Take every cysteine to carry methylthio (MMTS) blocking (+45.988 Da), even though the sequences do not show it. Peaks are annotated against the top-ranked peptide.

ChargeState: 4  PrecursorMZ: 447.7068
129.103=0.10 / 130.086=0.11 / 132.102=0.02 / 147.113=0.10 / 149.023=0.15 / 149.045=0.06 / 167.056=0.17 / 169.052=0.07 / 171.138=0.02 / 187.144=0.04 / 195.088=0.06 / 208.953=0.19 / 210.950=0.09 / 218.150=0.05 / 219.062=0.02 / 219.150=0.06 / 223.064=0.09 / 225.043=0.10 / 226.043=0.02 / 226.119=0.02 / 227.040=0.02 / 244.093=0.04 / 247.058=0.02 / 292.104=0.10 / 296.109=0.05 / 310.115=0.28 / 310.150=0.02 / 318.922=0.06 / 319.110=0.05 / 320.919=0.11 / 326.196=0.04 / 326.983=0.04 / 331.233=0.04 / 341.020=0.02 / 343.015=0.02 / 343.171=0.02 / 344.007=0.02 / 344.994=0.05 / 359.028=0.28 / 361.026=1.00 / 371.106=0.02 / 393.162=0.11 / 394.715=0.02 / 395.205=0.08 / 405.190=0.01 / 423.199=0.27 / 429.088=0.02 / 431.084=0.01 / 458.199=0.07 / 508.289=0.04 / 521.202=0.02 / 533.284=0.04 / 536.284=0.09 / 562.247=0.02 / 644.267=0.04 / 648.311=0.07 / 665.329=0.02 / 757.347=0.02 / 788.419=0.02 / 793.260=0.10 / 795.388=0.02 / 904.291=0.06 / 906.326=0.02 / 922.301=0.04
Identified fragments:
129.103: y1-H2O
130.086: y1-NH3
147.113: y1
195.088: b2
218.150: y2
292.104: b3-H2O
310.115: b3
331.233: y3
343.171: internal DRA
394.715: y7^2
395.205: a4
405.190: b4-H2O
423.199: b4
458.199: internal ADDR
508.289: a5
536.284: b5
562.247: y10^2
665.329: b6
788.419: y7
ID: HGDLLECADDRADLAK
Assignment confidence: 0.99
Other contenders: none found
Mods: only the fixed ones
Molecular formula: C72H118N22O27S2
Precursor error: +0.2 ppm
Matched intensity: 30%
Cleavages seen: 9 of 15
Termini: one end was not made by the enzyme
Residues whose order the peaks leave open: H1-G2, C7-D9, D10-D13

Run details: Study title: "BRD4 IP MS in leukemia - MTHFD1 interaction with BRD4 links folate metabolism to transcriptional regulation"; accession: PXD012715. Sampled organism(s): Homo sapiens. For digestion, trypsin was used. Instrument: Q Exactive (fragmentation by HCD).